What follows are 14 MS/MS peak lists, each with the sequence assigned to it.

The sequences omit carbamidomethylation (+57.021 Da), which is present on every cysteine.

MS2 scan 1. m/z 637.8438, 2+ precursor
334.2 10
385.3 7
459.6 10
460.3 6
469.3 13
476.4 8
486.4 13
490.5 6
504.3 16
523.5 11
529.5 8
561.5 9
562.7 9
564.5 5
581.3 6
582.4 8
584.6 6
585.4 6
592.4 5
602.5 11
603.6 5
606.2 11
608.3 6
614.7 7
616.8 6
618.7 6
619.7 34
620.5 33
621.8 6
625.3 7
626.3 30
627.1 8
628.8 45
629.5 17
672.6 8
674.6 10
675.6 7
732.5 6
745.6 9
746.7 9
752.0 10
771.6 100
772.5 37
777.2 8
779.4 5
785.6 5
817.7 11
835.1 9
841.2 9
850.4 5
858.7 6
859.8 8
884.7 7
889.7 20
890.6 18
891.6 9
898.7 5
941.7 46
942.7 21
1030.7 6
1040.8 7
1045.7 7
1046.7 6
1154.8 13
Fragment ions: y4 (490.5), y6 (674.6), y7 (771.6), y8 (884.7), y9 (941.7), y10 (1040.8), y11²⁺ (564.5), b3 (334.2), b5 (504.3), b7 (672.6), b8 (785.6), b5-H2O (486.4), a5 (476.4), parent-H2O²⁺ (628.8), y7 iso1 (772.5), y9 iso1 (942.7)
Peptide candidates:
1. M(ox)SVGLPALDLSR: 0.99
Mass error: +2.4 ppm

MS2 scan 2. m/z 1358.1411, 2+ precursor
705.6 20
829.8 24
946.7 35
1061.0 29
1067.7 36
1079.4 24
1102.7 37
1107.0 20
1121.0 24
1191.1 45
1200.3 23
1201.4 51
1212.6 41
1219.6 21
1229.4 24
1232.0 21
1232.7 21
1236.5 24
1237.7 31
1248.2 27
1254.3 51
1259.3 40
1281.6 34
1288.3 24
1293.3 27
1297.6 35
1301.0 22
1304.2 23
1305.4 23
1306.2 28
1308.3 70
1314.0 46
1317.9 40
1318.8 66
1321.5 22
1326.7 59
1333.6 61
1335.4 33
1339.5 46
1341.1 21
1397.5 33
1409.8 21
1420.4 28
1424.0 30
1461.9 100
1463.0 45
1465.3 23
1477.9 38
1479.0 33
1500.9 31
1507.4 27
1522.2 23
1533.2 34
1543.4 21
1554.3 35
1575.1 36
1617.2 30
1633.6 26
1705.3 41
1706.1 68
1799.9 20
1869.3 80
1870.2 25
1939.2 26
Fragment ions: y7 (705.6), y9 (946.7), y11 (1102.7), y12 (1232.0), y14 (1461.9), y15 (1575.1), y16 (1706.1), y17 (1869.3), b11-H2O (1236.5), y14 iso1 (1463.0), y17 iso1 (1870.2)
Peptide candidates:
1. EM(ox)GEITGIYMIDDEGVLQSVDVSAK: 0.85
2. anything else: 0.15
Mass error: +0.4 ppm

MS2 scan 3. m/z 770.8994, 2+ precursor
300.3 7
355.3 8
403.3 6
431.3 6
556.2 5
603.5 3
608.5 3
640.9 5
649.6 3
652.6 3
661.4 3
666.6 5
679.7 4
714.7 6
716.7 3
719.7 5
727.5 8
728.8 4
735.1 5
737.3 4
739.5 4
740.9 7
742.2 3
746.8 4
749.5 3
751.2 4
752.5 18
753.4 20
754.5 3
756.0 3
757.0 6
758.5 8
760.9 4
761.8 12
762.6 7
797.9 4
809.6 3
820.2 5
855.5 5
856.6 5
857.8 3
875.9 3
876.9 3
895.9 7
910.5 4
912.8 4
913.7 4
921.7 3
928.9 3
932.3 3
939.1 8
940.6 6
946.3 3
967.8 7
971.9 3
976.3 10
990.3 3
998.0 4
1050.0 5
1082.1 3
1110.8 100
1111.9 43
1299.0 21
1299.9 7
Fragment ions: y6 (666.6), y10 (1110.8), y12 (1299.0), b3 (300.3), b4 (431.3), b7-H2O (758.5), a4 (403.3), parent-H2O²⁺ (761.8), y10 iso1 (1111.9), y12 iso1 (1299.9)
Peptide candidates:
1. IEGMPTFVFMLAGK: 0.90
Mass error: +0.8 ppm

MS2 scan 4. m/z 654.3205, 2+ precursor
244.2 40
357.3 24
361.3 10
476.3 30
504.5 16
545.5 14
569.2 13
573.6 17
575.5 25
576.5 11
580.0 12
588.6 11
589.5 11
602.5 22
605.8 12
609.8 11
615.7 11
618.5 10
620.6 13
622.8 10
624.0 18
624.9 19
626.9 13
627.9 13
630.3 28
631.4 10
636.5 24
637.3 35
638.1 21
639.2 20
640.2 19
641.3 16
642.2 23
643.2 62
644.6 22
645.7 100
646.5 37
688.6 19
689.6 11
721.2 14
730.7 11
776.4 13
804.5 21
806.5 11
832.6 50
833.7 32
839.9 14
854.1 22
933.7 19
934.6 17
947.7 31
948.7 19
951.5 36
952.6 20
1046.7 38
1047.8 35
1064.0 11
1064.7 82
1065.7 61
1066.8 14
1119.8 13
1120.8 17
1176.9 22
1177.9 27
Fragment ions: y2 (244.2), y3 (357.3), y4 (504.5), y5 (575.5), y6 (688.6), y8 (832.6), y9 (947.7), y11 (1119.8), b4 (361.3), b5 (476.3), b9 (804.5), b10 (951.5), b11 (1064.7), b11-H2O (1046.7), a9 (776.4), parent-H2O²⁺ (645.7), y5 iso1 (576.5), y6 iso1 (689.6), y8 iso1 (833.7), y9 iso1 (948.7), b10 iso1 (952.6), b11 iso1 (1065.7)
Peptide candidates:
1. MGGDDGSLAFIPK: 0.99
Mass error: +2.8 ppm

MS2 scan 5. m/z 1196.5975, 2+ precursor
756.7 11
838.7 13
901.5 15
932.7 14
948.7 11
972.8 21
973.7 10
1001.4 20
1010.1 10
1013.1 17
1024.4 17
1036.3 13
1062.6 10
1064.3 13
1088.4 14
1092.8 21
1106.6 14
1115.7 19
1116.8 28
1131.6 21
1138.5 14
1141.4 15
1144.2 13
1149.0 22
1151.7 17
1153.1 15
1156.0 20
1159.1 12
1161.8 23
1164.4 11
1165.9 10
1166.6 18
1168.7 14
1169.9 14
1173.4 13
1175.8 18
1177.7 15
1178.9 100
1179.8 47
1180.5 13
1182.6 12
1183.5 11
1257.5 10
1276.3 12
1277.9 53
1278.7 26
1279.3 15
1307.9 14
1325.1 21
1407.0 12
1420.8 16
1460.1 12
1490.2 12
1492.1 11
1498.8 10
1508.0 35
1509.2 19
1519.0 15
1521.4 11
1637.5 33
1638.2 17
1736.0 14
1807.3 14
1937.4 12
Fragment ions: y9 (972.8), y12 (1277.9), y13 (1407.0), y14 (1508.0), b10 (1115.7), b13 (1420.8), y9 iso1 (973.7), y14 iso1 (1509.2)
Peptide candidates:
1. DNQVEGLETETGFASELLAQIK: 0.90
Mass error: -0.0 ppm

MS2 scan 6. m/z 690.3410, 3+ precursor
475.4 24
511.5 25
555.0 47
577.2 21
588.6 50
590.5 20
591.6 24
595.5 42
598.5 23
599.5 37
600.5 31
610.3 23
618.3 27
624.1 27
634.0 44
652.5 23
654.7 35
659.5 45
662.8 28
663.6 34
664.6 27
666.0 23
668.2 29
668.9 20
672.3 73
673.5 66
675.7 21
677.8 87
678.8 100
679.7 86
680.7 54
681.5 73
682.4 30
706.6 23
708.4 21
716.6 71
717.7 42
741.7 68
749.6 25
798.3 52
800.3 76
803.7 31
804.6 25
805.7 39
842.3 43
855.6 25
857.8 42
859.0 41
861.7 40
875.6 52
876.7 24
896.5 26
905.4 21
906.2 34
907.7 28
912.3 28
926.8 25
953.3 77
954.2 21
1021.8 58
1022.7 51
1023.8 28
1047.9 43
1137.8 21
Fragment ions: y4 (475.4), y5 (588.6), y6 (659.5), y7 (716.6), y8 (803.7), y10 (1047.9), b8 (875.6), b10 (1137.8), b11²⁺ (634.0), b12²⁺ (677.8), b14²⁺ (741.7), b15²⁺ (798.3), y7 iso1 (717.7), b8 iso1 (876.7)
Peptide candidates:
1. IPDGELSYFDESGAIQSIK: 0.99
Mass error: +0.5 ppm

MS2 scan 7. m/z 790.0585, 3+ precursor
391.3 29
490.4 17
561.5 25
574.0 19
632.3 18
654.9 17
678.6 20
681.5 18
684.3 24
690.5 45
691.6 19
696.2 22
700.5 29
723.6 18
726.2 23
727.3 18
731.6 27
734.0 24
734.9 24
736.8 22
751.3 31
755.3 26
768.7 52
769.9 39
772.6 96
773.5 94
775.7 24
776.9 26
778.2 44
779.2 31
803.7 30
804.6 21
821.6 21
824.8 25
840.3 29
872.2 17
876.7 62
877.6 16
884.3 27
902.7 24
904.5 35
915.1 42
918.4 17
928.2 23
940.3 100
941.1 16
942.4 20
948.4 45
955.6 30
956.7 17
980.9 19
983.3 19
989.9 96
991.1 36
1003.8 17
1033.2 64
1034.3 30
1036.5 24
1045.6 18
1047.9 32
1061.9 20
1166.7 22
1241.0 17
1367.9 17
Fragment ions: y3 (391.3), y5 (561.5), y8 (902.7), y13²⁺ (681.5), b9 (876.7), b14 (1367.9), b15²⁺ (734.0), b18²⁺ (904.5), b20²⁺ (989.9), b21²⁺ (1033.2), b5 or y4 (490.4), y6 or b7 (690.5), y16²⁺ or b17²⁺ (840.3), y18²⁺ or b19²⁺ (940.3), b9 iso1 (877.6)
Peptide candidates:
1. VSTTTSLADMSSADVVIEAVSER: 0.90
Mass error: +2.6 ppm

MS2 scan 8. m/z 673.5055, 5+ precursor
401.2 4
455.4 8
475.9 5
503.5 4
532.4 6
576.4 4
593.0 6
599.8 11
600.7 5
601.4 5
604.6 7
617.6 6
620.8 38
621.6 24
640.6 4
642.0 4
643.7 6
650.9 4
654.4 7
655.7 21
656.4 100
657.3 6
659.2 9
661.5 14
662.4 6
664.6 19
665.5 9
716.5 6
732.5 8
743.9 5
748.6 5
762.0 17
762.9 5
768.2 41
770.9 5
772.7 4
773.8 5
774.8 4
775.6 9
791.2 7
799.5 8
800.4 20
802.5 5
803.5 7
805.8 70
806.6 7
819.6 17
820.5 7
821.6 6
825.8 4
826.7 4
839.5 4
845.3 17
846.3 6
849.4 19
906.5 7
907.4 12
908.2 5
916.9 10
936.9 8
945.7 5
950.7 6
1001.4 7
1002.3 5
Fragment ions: y6 (732.5), y7 (819.6), b14²⁺ (775.6), b23³⁺ (805.8), b24³⁺ (849.4), y7 iso1 (820.5)
Peptide candidates:
1. HEAGHNWGSSHYEGGGRPEGPTIMSDNQLSR: 0.90
Mass error: +1.2 ppm

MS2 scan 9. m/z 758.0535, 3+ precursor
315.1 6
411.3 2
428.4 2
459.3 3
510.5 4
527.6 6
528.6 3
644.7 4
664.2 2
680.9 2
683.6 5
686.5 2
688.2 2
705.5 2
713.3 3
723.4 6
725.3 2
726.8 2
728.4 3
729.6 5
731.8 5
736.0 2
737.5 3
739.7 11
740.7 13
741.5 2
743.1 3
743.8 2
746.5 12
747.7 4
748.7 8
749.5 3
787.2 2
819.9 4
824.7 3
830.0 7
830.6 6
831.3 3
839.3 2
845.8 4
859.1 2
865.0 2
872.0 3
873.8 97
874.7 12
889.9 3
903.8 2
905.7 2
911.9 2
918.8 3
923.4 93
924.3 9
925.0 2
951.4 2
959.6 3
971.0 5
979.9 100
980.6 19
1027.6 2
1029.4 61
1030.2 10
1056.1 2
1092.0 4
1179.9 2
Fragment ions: y14²⁺ (830.0), y15²⁺ (873.8), y16²⁺ (923.4), y17²⁺ (979.9), b3 (315.1), y9 or y18²⁺ (1029.4)
Peptide candidates:
1. TNVLVSEELEEAIFVEASHR: 0.90
Mass error: +0.2 ppm

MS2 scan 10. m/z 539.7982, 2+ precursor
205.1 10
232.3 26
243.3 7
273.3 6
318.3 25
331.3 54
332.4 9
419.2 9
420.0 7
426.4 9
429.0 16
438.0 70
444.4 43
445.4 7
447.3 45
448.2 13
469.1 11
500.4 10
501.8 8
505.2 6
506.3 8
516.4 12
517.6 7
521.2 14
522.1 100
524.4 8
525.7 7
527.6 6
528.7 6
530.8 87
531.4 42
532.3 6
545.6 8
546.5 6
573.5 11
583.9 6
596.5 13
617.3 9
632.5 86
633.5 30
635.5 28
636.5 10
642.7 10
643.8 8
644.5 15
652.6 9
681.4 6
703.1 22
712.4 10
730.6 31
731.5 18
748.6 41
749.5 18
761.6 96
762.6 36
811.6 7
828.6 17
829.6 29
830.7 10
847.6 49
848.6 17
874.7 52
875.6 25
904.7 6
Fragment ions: y2 (232.3), y3 (331.3), y4 (444.4), y5 (545.6), y5²⁺ (273.3), y6 (632.5), y7 (761.6), y8 (874.7), y8²⁺ (438.0), b2 (205.1), b3 (318.3), b4 (447.3), b6 (635.5), b7 (748.6), b8 (847.6), b9 (904.7), y4-H2O (426.4), b5-H2O (516.4), b7-H2O (730.6), b8-H2O (829.6), parent-H2O²⁺ (530.8), y4 iso1 (445.4), b4 iso1 (448.2), y6 iso1 (633.5), b6 iso1 (636.5), b7-H2O iso1 (731.5), b7 iso1 (749.5), y7 iso1 (762.6), b8-H2O iso1 (830.7), b8 iso1 (848.6), y8 iso1 (875.6)
Peptide candidates:
1. GFLESTIVGR: 0.99
Mass error: -0.0 ppm

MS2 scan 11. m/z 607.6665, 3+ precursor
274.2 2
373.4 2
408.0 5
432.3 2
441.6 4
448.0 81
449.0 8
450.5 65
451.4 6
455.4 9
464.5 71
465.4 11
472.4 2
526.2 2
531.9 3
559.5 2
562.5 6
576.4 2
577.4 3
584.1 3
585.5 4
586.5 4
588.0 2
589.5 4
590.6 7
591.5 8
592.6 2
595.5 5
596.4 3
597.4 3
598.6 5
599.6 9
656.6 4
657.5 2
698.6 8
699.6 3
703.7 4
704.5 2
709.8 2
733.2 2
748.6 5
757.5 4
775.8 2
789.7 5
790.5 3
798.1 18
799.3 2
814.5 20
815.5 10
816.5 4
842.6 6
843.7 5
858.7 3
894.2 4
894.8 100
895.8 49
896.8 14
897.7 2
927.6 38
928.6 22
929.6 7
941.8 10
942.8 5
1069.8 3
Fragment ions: y4 (472.4), y5 (585.5), y6 (698.6), y8 (894.8), y8²⁺ (448.0), b6 (757.5), b7 (814.5), b8 (927.6), b8²⁺ (464.5), b10²⁺ (562.5), b13²⁺ (733.2), b14²⁺ (789.7), y4-NH3 or b8-H2O²⁺ (455.4), y6 iso1 (699.6), b7 iso1 (815.5), y8 iso1 (895.8), b8 iso1 (928.6)
Peptide candidates:
1. THLEEM(ox)GIPVILDLPK: 0.99
Mass error: +1.3 ppm

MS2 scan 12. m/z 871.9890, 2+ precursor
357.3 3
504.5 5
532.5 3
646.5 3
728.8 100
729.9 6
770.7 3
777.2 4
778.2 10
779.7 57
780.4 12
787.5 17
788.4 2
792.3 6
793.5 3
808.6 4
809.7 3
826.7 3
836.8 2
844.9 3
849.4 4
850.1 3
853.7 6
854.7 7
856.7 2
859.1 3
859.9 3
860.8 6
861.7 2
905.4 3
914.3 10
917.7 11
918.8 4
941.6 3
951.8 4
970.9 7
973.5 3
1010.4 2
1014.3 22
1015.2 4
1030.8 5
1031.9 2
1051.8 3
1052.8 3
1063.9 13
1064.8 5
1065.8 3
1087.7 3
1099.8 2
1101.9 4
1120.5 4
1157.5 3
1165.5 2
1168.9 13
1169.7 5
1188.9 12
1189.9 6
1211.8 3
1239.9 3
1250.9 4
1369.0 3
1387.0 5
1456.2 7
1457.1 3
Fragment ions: y4 (504.5), y6 (646.5), y8 (860.8), y9 (917.7), y10 (1030.8), y11 (1101.9), y12 (1188.9), y15²⁺ (728.8), y16²⁺ (778.2), b9 (826.7), b13 (1168.9), b14 (1239.9), b15 (1387.0), b9-H2O (808.6), b15-H2O (1369.0), b9-H2O iso1 (809.7), y8 iso1 (861.7), y9 iso1 (918.8), y10 iso1 (1031.9), y12 iso1 (1189.9)
Peptide candidates:
1. TSVPGISAIGDVAAFPLK: 0.99
Mass error: +1.2 ppm

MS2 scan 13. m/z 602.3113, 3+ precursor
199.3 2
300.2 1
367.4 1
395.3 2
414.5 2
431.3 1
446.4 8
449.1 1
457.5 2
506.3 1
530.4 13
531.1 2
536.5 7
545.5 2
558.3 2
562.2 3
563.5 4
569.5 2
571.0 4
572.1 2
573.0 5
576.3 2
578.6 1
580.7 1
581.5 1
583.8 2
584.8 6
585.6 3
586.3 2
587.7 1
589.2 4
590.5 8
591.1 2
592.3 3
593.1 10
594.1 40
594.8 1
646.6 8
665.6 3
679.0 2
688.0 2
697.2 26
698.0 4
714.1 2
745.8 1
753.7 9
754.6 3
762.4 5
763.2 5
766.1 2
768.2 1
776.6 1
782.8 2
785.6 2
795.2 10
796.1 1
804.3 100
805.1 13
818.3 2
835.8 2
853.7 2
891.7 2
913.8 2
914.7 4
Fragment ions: y8²⁺ (446.4), y11²⁺ (646.6), y12²⁺ (697.2), y13²⁺ (753.7), y14²⁺ (804.3), b2 (199.3), b8 (914.7), b10²⁺ (571.0), y14-H2O³⁺ (530.4), b4-H2O (395.3), y14-H2O²⁺ or y14-NH3²⁺ (795.2)
Peptide candidates:
1. VVTLTDREPESFNAAR: 0.99
Mass error: +0.3 ppm

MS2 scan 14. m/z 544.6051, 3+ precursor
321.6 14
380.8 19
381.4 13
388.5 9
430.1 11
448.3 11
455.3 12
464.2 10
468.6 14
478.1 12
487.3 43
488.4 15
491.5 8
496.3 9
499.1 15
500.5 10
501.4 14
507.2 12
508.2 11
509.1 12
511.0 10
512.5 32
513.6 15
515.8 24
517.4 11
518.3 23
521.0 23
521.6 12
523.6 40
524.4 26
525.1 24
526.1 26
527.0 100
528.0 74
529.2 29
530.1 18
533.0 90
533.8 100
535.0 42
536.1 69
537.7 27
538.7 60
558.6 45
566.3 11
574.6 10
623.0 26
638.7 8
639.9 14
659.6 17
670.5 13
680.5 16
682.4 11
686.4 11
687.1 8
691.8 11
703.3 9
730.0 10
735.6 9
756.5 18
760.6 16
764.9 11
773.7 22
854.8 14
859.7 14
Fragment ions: y3 (388.5), y5 (558.6), y6 (659.6), y7 (773.7), b7 (760.6), b7²⁺ (380.8), b8 (859.7), b9²⁺ (487.3), y4 or y9²⁺ (501.4)
Peptide candidates:
1. NHHANGEVNTGINVR: 0.98
Mass error: +0.6 ppm

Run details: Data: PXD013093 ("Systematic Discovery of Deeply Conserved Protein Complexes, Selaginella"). Taxon: Selaginella moellendorffii. Protein digestion was performed with trypsin. MS used: Orbitrap Fusion Lumos. Fragment tolerance: 0.5 m/z.